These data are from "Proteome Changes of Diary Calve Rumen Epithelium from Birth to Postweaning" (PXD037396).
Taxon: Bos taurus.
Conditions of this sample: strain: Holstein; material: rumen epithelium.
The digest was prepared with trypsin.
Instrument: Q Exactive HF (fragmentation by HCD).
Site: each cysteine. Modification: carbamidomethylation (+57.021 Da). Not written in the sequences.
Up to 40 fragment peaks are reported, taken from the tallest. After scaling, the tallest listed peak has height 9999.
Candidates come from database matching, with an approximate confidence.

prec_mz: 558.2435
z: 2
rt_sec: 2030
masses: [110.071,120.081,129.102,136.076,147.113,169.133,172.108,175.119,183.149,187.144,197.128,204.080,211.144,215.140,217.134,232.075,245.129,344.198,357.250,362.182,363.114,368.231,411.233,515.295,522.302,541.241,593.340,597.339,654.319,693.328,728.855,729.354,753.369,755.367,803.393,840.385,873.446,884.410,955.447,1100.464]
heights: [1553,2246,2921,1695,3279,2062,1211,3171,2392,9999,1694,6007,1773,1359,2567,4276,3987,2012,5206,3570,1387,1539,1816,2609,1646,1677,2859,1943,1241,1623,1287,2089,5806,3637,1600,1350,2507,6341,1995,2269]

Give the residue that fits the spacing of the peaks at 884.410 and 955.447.
The gap amounts to 71.037; the matching residue is alanine (A) at residue mass 71.037.

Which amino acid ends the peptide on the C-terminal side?
Arginine (R)

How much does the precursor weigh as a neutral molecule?
Taking the proton mass 1.00728 off the m/z and then multiplying by 2 gives 1114.472 Da.

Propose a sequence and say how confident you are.
  CAMCASLFR [very high]

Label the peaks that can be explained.
y7 (884.410), a2 (204.080), y6 (753.369), b2 (232.075), y1 (175.119), y5 (593.340), immonium F (120.081), y8 (955.447), y4 (522.302), b3 (363.114)

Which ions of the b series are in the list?
b2 and b3.

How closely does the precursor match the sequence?
Expected m/z 558.2434; deviation +0.2 ppm.